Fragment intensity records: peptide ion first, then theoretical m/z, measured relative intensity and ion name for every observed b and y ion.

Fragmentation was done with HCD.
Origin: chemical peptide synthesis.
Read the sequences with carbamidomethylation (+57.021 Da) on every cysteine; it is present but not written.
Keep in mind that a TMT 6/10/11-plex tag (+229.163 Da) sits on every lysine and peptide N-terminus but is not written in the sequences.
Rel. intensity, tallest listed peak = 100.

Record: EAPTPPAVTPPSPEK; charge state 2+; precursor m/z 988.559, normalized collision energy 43
359.213: 100 = b1
376.276: 35 = y1
430.250: 61 = b2
505.318: 4 = y2
527.303: 17 = b3
602.371: 44 = y3
628.350: 26 = b4
689.403: 13 = y4
725.403: 3 = b5
786.456: 18 = y5
883.509: 29 = y6
893.493: 4 = b7
984.556: 2 = y7
992.561: 1 = b8

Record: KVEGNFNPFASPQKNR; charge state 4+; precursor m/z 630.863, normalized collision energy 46
175.119: 22 = y1
289.162: 5 = y2
294.218: 17 = b1++
343.752: 10 = b2++
408.273: 29 = b3++
436.269: 12 = y5++
436.784: 24 = b4++
493.805: 100 = b5++
515.304: 8 = y7++
567.340: 39 = b6++
587.428: 12 = b1
588.838: 9 = y8++
624.361: 71 = b7++
637.364: 15 = y9++
645.341: 3 = y15+++
646.420: 2 = y3
672.887: 2 = b8++
686.497: 4 = b2
694.386: 1 = y10++
767.920: 1 = y11++
774.478: 3 = y4
815.539: 6 = b3
871.531: 20 = y5
958.563: 16 = y6
986.604: 15 = b5
1029.600: 15 = y7
1133.672: 2 = b6
1176.669: 6 = y8
1247.715: 5 = b7
1273.721: 11 = y9

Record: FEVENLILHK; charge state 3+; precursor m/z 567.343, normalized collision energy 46
257.171: 43 = y2++
313.713: 3 = y3++
376.276: 100 = y1
377.239: 21 = b1
506.281: 92 = b2
513.335: 65 = y2
605.350: 59 = b3
626.419: 28 = y3
734.392: 95 = b4
739.503: 5 = y4
848.435: 99 = b5
961.519: 14 = b6
1074.603: 1 = b7

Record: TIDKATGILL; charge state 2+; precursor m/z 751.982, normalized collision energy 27
245.186: 3 = y2
331.218: 5 = b1
444.302: 4 = b2
494.316: 7 = b5++
544.839: 11 = b6++
559.329: 19 = b3
573.350: 12 = b7++
629.892: 92 = b8++
686.434: 100 = b9++
944.634: 8 = y7
1059.661: 1 = y8

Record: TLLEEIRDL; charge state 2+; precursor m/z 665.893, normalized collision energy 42
132.102: 9 = y1
247.129: 12 = y2
331.218: 65 = b1
403.230: 59 = y3
444.302: 71 = b2
516.314: 93 = y4
542.832: 20 = b7++
557.386: 68 = b3
600.345: 23 = b8++
645.357: 24 = y5
686.429: 95 = b4
774.399: 18 = y6
815.471: 100 = b5
887.483: 23 = y7
928.555: 12 = b6
1000.567: 18 = y8

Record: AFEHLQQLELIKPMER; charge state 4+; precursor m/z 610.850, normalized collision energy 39
175.119: 16 = y1
266.631: 1 = y4++
301.207: 7 = b1
304.162: 1 = y2
357.692: 90 = b4++
414.234: 15 = b5++
435.202: 1 = y3
445.260: 7 = y5++
448.276: 12 = b2
478.264: 21 = b6++
501.802: 8 = y6++
532.255: 18 = y4
542.293: 15 = b7++
558.344: 16 = y7++
577.318: 100 = b3
598.835: 3 = b8++
622.027: 1 = y13+++
622.865: 28 = y8++
637.049: 1 = b12+++
663.356: 5 = b9++
679.407: 32 = y9++
714.377: 44 = b4
719.898: 1 = b10++
743.437: 27 = y10++
807.466: 19 = y11++
827.461: 7 = b5
864.008: 6 = y12++
889.513: 6 = y5
955.520: 1 = b6
1002.597: 4 = y6
1003.596: 2 = b13++
1115.681: 3 = y7
1244.723: 4 = y8
1357.807: 2 = y9